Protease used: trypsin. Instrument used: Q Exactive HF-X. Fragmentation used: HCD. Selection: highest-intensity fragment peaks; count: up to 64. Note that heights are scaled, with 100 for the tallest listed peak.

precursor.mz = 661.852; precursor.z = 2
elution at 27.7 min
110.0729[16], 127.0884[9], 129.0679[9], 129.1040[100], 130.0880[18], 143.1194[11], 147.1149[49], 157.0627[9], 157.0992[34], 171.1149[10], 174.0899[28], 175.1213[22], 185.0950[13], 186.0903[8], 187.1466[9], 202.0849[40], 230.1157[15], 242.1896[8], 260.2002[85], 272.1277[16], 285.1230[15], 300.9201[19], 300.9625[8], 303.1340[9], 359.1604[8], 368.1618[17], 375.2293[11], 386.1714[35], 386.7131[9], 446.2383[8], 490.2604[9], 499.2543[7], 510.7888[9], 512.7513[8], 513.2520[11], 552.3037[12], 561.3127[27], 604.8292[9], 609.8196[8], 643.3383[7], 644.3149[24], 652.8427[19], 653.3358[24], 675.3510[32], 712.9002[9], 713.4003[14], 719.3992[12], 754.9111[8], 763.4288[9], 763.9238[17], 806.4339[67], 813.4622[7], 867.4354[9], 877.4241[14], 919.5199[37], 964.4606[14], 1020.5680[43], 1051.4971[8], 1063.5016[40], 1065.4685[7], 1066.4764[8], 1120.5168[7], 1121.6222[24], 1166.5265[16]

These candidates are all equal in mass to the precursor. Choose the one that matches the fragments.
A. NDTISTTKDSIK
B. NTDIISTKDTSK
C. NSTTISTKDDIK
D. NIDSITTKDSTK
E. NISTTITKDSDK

Answer: C
The matched b and y ions number 4 for A, 3 for B, 15 for C, 3 for D and 3 for E.

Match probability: 99%
Ion assignments:
| m/z | ion |
|---|---|
| 129.1040 | y1-H2O |
| 130.0880 | y1-NH3 |
| 147.1149 | y1 |
| 174.0899 | a2 |
| 202.0849 | b2 |
| 242.1896 | y2-H2O |
| 260.2002 | y2 |
| 285.1230 | b3-H2O |
| 303.1340 | b3 |
| 359.1604 | internal KDD |
| 375.2293 | y3 |
| 386.1714 | b4-H2O |
| 490.2604 | y4 |
| 499.2543 | b5-H2O |
| 510.7888 | y9 2+ |
| 552.3037 | y10-H2O 2+ |
| 561.3127 | y10 2+ |
| 604.8292 | y11 2+ |
| 652.8427 | precursor-H2O 2+ |
| 653.3358 | precursor-NH3 2+ |
| 719.3992 | y6 |
| 806.4339 | y7 |
| 919.5199 | y8 |
| 1020.5680 | y9 |
| 1063.5016 | b10 |
| 1121.6222 | y10 |